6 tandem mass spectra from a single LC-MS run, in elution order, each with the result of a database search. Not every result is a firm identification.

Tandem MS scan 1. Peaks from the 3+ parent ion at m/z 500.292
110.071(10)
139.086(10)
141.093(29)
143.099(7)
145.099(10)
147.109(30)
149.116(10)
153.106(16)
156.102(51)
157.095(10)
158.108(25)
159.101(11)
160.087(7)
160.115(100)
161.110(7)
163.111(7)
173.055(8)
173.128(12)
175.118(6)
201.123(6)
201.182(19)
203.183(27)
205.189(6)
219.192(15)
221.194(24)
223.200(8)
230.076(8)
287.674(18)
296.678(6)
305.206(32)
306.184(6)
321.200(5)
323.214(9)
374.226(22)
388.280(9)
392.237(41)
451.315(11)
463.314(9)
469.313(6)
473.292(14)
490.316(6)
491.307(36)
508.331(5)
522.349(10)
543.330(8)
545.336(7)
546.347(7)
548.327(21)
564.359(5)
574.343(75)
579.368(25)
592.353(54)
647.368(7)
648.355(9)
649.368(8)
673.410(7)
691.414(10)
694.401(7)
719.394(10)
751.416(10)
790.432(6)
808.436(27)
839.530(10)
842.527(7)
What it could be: {"(+304.21)-SVTVGGDGK(+304.21)A": 0.99}
Mods: an iTRAQ 8-plex tag on the N-terminus and an iTRAQ 8-plex tag on K9
Calculated monoisotopic mass: 1497.8612 Da
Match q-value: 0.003
Assigned peaks: 522.349 [y2]; 579.368 [y3]; 694.401 [y4]; 751.416 [y5]; 808.436 [y6]; 392.237 [b1]; 491.307 [b2]; 592.353 [b3]; 691.414 [b4]; 790.432 [y6-H2O]; 473.292 [b2-H2O]; 574.343 [b3-H2O]; 673.410 [b4-H2O]; 463.314 [a2]; 564.359 [a3]; 230.076 [GGD internal]; 305.206 [tag ion]

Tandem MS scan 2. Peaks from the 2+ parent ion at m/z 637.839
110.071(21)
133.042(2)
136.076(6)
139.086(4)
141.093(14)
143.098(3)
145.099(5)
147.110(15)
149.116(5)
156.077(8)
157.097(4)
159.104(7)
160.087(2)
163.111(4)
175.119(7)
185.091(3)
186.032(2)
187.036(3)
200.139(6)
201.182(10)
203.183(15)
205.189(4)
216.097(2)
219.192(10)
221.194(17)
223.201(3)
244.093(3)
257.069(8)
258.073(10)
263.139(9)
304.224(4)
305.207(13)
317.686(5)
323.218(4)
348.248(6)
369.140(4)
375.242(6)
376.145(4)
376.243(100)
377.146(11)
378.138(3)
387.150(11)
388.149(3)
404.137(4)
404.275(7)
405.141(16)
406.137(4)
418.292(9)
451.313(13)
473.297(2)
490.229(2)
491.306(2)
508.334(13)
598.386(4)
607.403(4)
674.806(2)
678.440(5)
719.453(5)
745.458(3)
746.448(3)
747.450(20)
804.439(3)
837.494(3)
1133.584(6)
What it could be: {"NEGSAAFFK(+304.21)": 0.70}
Assigned peaks: 451.313 [y1]; 598.386 [y2]; 745.458 [y3]; 244.093 [b2]; 388.149 [b4]; 216.097 [a2]

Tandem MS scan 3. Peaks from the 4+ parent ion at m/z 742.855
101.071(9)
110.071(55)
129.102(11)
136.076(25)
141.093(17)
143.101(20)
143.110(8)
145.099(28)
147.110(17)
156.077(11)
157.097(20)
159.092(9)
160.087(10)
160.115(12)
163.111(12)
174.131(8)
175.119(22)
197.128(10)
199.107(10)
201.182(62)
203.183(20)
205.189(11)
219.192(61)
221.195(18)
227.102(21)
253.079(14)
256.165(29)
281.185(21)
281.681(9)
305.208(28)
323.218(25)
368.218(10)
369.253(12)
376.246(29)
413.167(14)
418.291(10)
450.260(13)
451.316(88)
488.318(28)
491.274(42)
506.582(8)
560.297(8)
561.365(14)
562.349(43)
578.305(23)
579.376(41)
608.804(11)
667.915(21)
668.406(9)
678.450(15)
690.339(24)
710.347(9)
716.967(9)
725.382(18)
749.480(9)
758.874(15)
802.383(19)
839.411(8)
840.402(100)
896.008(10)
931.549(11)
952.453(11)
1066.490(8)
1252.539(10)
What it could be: {"(+304.21)-ADSFDPEADLSHYSDDGAAVQK(+304.21) plus a sodium ion in place of a proton (+21.982 Da), site not determined": 0.90}
Assigned peaks: 451.316 [y1]; 579.376 [y2]; 678.450 [y3]; 749.480 [y4]; 608.804 [y9 2+]; 690.339 [y10 2+]; 758.874 [y11 2+]; 802.383 [y12 2+]; 710.347 [y17 3+]; 376.246 [b1]; 491.274 [b2]; 578.305 [b3]; 725.382 [b4]; 840.402 [b5]; 1066.490 [b7]; 1252.539 [b9]; 561.365 [y2-H2O]; 562.349 [y2-NH3]; 281.681 [y2-NH3 2+]; 560.297 [b3-H2O]; 199.107 [PE-CO internal]; 227.102 [PE internal]; 413.167 [DPEA internal]; 101.071 [immonium Q]; 110.071 [immonium H]; 136.076 [immonium Y]

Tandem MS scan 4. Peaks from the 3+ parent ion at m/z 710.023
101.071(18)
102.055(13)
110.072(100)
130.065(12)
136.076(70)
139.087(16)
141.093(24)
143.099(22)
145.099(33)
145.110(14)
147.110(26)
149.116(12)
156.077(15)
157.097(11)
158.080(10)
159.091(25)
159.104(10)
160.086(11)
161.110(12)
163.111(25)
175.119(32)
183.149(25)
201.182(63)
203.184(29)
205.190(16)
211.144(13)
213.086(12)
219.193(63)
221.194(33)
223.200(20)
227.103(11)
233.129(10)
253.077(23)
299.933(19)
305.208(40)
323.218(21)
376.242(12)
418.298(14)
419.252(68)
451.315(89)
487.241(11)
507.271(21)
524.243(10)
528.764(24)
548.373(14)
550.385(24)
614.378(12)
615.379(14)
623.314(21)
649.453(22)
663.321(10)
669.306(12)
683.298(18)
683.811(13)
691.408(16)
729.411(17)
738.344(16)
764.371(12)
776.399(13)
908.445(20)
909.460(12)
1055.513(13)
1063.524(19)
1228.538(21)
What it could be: {"(+304.21)-NPVNN(+0.98)QTFGIDVGYER": 0.60, "(+304.21)-NPVNNQ(+0.98)TFGIDVGYER": 0.15, "(+304.21)-NPVNNQTFGIDVGYER picked at isotope +1": 0.05}
Assigned peaks, taking the likeliest candidate: 175.119 [y1]; 524.243 [y4]; 623.314 [y5]; 738.344 [y6]; 908.445 [y8]; 1055.513 [y9]; 419.252 [b1]; 615.379 [b3]; 729.411 [b4]; 101.071 [immonium Q]; 102.055 [immonium E]; 136.076 [immonium Y]

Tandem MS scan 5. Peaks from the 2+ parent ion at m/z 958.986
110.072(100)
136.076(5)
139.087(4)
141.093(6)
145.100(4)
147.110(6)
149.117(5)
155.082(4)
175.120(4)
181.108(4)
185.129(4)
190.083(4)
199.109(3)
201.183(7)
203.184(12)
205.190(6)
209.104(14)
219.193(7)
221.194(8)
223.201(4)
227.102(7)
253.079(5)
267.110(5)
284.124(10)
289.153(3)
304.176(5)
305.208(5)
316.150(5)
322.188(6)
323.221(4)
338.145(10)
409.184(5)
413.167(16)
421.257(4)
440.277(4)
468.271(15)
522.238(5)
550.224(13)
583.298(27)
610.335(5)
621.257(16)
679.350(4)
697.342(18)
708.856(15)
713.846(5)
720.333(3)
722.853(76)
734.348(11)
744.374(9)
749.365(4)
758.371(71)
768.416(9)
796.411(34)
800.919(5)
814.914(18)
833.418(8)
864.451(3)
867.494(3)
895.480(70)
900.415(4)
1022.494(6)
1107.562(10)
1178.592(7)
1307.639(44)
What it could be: {"(+304.21)-YDNVVPDAEHALVGN": 0.99}
Mods: an iTRAQ 8-plex tag on the N-terminus
Calculated monoisotopic mass: 1915.9583 Da
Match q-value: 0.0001
Assigned peaks: 190.083 [y2]; 289.153 [y3]; 610.335 [y6]; 1022.494 [y10]; 468.271 [b1]; 583.298 [b2]; 697.342 [b3]; 796.411 [b4]; 895.480 [b5]; 1107.562 [b7]; 1178.592 [b8]; 1307.639 [b9]; 722.853 [b10 2+]; 758.371 [b11 2+]; 814.914 [b12 2+]; 864.451 [b13 2+]; 713.846 [b10-H2O 2+]; 749.365 [b11-H2O 2+]; 440.277 [a1]; 768.416 [a4]; 181.108 [HA-CO internal]; 185.129 [AL internal]; 209.104 [HA internal]; 267.110 [EH internal]; 284.124 [PDA internal]; 322.188 [HAL internal]; 338.145 [AEH internal]; 409.184 [AEHA internal]; 413.167 [PDAE internal]; 421.257 [HALV internal]; 550.224 [PDAEH internal]; 110.072 [immonium H]; 136.076 [immonium Y]

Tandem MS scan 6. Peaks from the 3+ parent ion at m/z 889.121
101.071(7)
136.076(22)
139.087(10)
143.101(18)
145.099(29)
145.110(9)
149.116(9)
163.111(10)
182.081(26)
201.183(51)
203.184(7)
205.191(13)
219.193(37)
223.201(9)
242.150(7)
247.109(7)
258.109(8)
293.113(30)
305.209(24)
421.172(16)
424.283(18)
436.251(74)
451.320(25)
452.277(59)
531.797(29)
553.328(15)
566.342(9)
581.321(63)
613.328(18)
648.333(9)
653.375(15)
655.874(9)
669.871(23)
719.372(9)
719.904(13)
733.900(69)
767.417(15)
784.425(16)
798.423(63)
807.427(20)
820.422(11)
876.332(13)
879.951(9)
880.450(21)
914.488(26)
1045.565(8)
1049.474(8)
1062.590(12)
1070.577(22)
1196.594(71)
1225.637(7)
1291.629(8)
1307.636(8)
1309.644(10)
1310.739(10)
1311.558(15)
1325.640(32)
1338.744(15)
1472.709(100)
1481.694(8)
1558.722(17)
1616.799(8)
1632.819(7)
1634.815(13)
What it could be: {"(+304.21)-MPDATGN(+0.98)GFDLGIGVFNSDK(+304.21) picked at isotope +1": 0.90}
Mods: an iTRAQ 8-plex tag on the N-terminus, deamidation on N7 and an iTRAQ 8-plex tag on K20
Calculated monoisotopic mass: 2663.3362 Da
Assigned peaks: 451.320 [y1]; 566.342 [y2]; 653.375 [y3]; 767.417 [y4]; 914.488 [y5]; 1070.577 [y7]; 436.251 [b1]; 648.333 [b3]; 719.372 [b4]; 820.422 [b5]; 1049.474 [b8]; 1311.558 [b10]; 1481.694 [b12]

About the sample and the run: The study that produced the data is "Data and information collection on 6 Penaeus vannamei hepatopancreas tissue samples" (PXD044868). Organism(s): Penaeus vannamei. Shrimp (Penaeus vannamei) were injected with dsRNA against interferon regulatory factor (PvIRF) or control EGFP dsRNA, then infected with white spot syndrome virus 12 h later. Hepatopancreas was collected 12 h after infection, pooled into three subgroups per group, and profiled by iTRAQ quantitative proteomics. Sample conditions: material: hepatopancreas; treatment: white spot syndrome virus infection; time: 12 h post infection. Cleaved with trypsin. The spectra were recorded on Q Exactive HF.